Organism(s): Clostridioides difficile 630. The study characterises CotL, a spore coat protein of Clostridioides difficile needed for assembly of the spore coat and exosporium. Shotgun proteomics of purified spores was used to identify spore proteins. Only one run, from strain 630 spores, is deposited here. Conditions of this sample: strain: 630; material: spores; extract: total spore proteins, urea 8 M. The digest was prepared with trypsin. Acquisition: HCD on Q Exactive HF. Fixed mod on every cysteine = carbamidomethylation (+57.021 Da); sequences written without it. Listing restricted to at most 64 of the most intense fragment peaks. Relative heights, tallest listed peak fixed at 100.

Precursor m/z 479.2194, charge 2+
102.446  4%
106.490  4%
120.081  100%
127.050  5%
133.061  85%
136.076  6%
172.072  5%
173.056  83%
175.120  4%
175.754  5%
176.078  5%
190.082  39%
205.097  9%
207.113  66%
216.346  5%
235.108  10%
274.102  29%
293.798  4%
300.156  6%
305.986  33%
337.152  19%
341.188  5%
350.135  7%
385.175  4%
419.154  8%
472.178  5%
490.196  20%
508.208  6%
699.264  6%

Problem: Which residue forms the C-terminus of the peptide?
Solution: Asparagine, written N.

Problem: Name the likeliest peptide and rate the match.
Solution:
1) SFSDALFGN | 98%

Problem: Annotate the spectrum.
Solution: imm. F at 120.081; y1 at 133.061; y2-H2O at 172.072; y2-NH3 at 173.056; y2 at 190.082; FG internal at 205.097; a2 at 207.113; b2 at 235.108; SDA internal at 274.102; DAL internal at 300.156; y3 at 337.152; FSD internal at 350.135; b4-H2O at 419.154; b5-H2O at 490.196; b5 at 508.208

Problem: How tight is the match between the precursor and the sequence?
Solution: Taking 479.2193 as the calculated m/z, the error equals +0.3 ppm.

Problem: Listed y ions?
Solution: y1, y2 and y3.